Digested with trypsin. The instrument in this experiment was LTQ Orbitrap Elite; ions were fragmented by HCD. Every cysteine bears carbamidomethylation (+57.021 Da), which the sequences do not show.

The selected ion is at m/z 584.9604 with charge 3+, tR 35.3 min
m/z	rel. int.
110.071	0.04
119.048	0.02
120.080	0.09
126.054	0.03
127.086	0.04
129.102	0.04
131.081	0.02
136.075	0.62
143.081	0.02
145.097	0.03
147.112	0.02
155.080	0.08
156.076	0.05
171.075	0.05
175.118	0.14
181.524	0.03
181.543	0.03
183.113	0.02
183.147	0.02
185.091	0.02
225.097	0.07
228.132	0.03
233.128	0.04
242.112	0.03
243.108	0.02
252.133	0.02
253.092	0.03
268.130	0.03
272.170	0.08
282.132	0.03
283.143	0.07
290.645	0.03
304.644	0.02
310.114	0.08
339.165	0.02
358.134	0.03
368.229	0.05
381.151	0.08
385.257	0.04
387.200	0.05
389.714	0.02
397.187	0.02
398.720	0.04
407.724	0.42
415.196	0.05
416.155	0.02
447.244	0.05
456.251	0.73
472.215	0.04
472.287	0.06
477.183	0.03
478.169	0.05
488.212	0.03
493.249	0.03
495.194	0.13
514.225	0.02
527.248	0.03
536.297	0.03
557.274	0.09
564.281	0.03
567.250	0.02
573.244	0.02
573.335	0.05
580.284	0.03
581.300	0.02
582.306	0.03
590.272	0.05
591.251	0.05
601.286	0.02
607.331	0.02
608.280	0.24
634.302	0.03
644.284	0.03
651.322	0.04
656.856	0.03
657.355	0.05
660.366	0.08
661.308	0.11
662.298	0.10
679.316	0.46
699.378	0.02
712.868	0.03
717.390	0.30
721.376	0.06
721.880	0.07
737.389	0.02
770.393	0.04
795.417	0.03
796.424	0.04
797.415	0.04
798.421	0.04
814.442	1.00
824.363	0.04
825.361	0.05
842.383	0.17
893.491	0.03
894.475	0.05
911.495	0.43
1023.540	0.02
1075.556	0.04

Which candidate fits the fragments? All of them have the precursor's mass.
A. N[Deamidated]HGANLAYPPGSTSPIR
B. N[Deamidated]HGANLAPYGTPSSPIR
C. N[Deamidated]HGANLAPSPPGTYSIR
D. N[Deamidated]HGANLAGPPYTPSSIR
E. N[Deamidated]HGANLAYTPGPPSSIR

Option: A; peptide: N[Deamidated]HGANLAYPPGSTSPIR.

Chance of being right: 0.98
Ions assigned: 814.442: y8; 456.251: y9^2; 136.075: imm Y; 679.316: b7; 911.495: y9; 407.724: y8^2; 717.390: y7; 608.280: b6; 842.383: b8; 175.118: y1; 495.194: b5; 661.308: b7-H2O; 381.151: b4; 155.080: internal PG; 310.114: b3; 660.366: y6; 225.097: a2; 472.287: y4; 368.229: y3-NH3; 894.475: y9-NH3; 573.335: y5; 590.272: b6-H2O; 447.244: y9-H2O^2; 591.251: b6-NH3; 478.169: b5-NH3; 415.196: internal YPPG; 825.361: b8-NH3; 398.720: y8-H2O^2; 385.257: y3; 798.421: y8-NH3 M+1; 651.322: a7; 797.415: y8-NH3; 824.363: b8-H2O; 796.424: y8-H2O; 127.086: internal PG-CO; 110.071: imm H; 893.491: y9-H2O; 580.284: a6; 527.248: internal PPGSTS; 253.092: b2; 477.183: b5-H2O; 228.132: y4-NH3^2; 242.112: internal PGS; 252.133: internal PPG; 185.091: internal SP; 339.165: internal PPGS; 699.378: y7-H2O; 304.644: b6^2; 243.108: internal GAN